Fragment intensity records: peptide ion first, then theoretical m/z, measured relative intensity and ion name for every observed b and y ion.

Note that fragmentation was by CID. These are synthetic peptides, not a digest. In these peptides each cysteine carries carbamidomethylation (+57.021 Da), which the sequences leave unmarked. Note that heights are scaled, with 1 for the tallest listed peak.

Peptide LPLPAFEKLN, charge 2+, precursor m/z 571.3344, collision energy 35
211.14;0.14 (b2), 246.14;0.01 (y2), 324.23;0.18 (b3)
374.24;0.02 (y3), 409.72;0.22 (y7^2), 421.28;0.01 (b4)
448.77;0.02 (b8^2), 466.27;0.29 (y8^2), 492.32;0.05 (b5)
503.28;0.04 (y4), 505.31;0.09 (b9^2), 514.79;0.19 (y9^2)
639.39;0.03 (b6), 650.35;0.05 (y5), 721.39;0.06 (y6)
768.43;0.03 (b7), 818.44;1.00 (y7), 896.52;0.06 (b8)
931.52;0.11 (y8), 1009.61;0.04 (b9), 1028.58;0.01 (y9)

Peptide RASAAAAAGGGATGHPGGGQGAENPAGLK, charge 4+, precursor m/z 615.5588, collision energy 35
264.65;0.02 (b6^2), 300.18;0.20 (y6^2), 317.22;0.01 (y3)
335.69;0.38 (b8^2), 364.20;0.42 (b9^2), 386.21;0.02 (b4)
392.71;0.29 (b10^2), 400.22;0.02 (y8^2), 421.22;0.35 (b11^2)
428.73;0.08 (y9^2), 457.25;0.37 (b5), 463.90;0.02 (y15^3)
482.91;0.02 (y16^3), 485.31;0.08 (y5), 492.76;0.03 (y10^2)
507.26;0.65 (b13^2), 516.59;0.02 (y17^3), 521.27;0.03 (y11^2)
528.29;0.16 (b6), 535.77;0.08 (b14^2), 540.27;0.03 (y18^3)
549.78;0.02 (y12^2), 554.27;0.17 (b21^3), 559.28;0.06 (y19^3)
578.29;0.32 (y13^2), 597.29;0.41 (y21^3), 599.35;0.49 (y6)
604.30;0.19 (b15^2), 626.82;0.16 (y14^2), 644.65;0.06 (y23^3)
652.83;0.02 (b16^2), 658.98;0.01 (b24^3), 668.33;0.01 (y24^3)
670.36;0.18 (b8), 681.34;0.01 (b17^2), 691.33;0.03 (b25^3)
692.01;0.03 (y25^3), 695.35;0.08 (y15^2), 709.85;0.02 (b18^2)
715.01;0.06 (b26^3), 715.69;0.03 (y26^3), 723.86;1.00 (y16^2)
727.38;0.09 (b9), 728.39;0.18 (y7), 734.01;0.04 (b27^3)
738.36;0.05 (b19^2), 744.70;0.02 (y27^3), 768.38;0.01 (y28^3)
771.71;0.14 (b28^3), 774.38;0.63 (y17^2), 784.41;0.05 (b10)
799.43;0.04 (y8), 802.39;0.13 (b20^2), 809.90;0.26 (y18^2)
830.90;0.09 (b21^2), 838.41;0.47 (y19^2), 841.43;0.05 (b11)
856.45;0.09 (y9), 866.92;0.61 (y20^2), 895.43;0.63 (y21^2)
912.46;0.02 (b12), 930.95;0.07 (y22^2)

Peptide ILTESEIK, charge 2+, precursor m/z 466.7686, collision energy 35
227.18;0.31 (b2), 260.20;0.06 (y2), 328.22;0.04 (b3)
410.23;0.02 (y7^2), 476.27;0.02 (y4), 605.31;0.06 (y5)
673.34;0.02 (b6), 706.36;1.00 (y6), 819.45;0.06 (y7)

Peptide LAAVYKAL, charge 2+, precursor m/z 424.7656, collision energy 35
132.10;0.03 (y1), 185.13;0.41 (b2), 203.14;0.04 (y2)
256.17;0.16 (b3), 331.23;0.04 (y3), 332.71;0.09 (y6^2)
355.23;0.20 (b4), 359.22;0.03 (b7^2), 368.22;0.03 (y7^2)
494.30;0.48 (y4), 518.30;0.04 (b5), 593.37;0.22 (y5)
646.39;0.05 (b6), 664.40;1.00 (y6), 717.43;0.08 (b7)
735.44;0.08 (y7)

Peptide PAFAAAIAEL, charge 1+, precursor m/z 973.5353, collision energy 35
316.17;0.05 (b3), 387.20;0.06 (b4), 458.24;0.11 (b5)
529.28;0.55 (b6), 587.34;0.02 (y6), 642.36;0.62 (b7)
658.38;0.04 (y7), 713.40;0.65 (b8), 842.44;1.00 (b9)
876.48;0.01 (y9)

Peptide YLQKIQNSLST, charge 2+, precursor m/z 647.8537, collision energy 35
207.10;0.11 (y2), 277.15;0.17 (b2), 320.18;0.03 (y3)
387.73;0.17 (b6^2), 405.21;0.20 (b3), 407.21;0.09 (y4)
444.75;0.06 (b7^2), 488.27;0.11 (b8^2), 509.78;0.31 (y9^2)
521.26;0.23 (y5), 533.31;0.23 (b4), 544.81;0.31 (b9^2)
566.32;0.09 (y10^2), 588.32;1.00 (b10^2), 762.40;0.09 (y7)
774.45;0.60 (b6), 888.49;0.23 (b7), 890.49;0.20 (y8)
975.53;0.11 (b8), 1018.55;0.23 (y9), 1088.61;0.66 (b9)

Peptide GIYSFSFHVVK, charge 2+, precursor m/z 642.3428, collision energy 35
246.18;0.06 (y2), 334.18;0.07 (b3), 345.25;0.08 (y3)
421.21;0.08 (b4), 432.24;0.07 (y7^2), 475.76;0.08 (y8^2)
482.31;0.17 (y4), 557.29;1.00 (y9^2), 568.28;0.03 (b5)
569.29;0.02 (b10^2), 613.83;0.05 (y10^2), 629.38;0.19 (y5)
655.31;0.01 (b6), 716.41;0.61 (y6), 802.38;0.02 (b7)
863.48;0.54 (y7), 939.44;0.13 (b8), 950.51;0.65 (y8)
1038.50;0.19 (b9), 1113.57;0.35 (y9), 1137.57;0.25 (b10)

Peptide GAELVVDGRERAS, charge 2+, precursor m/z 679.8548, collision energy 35
258.11;0.13 (b3), 333.19;0.20 (y3), 338.18;0.79 (y6^2)
371.19;0.29 (b4), 395.69;0.07 (y7^2), 445.23;0.08 (y8^2)
449.24;0.04 (b9^2), 462.23;0.18 (y4), 470.26;0.38 (b5)
494.76;0.13 (y9^2), 513.76;0.02 (b10^2), 551.30;0.69 (y10^2)
569.33;0.16 (b6), 591.81;1.00 (b11^2), 615.83;0.22 (y11^2)
618.33;0.11 (y5), 627.33;0.54 (b12^2), 651.34;0.49 (y12^2)
675.35;0.04 (y6), 684.36;0.04 (b7), 741.38;0.02 (b8)
790.38;0.06 (y7), 889.45;0.04 (y8), 897.48;0.09 (b9)
988.52;0.01 (y9), 1026.52;0.27 (b10), 1101.60;0.01 (y10)

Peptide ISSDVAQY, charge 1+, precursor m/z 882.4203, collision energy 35
310.14;0.05 (y2), 381.18;0.08 (y3), 403.18;0.05 (b4)
480.25;0.04 (y4), 502.25;0.26 (b5), 573.29;0.33 (b6)
595.27;0.03 (y5), 682.30;0.10 (y6), 701.35;1.00 (b7)
769.34;0.03 (y7)

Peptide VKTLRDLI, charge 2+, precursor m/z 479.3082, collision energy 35
228.17;0.20 (b2), 245.19;0.05 (y2), 329.22;0.03 (b3)
357.22;0.06 (b6^2), 365.73;0.02 (y6^2), 413.76;0.40 (b7^2)
429.77;0.28 (y7^2), 442.30;0.02 (b4), 516.31;0.04 (y4)
598.40;0.03 (b5), 629.40;0.15 (y5), 713.43;0.14 (b6)
730.45;1.00 (y6), 826.51;0.07 (b7), 858.54;0.01 (y7)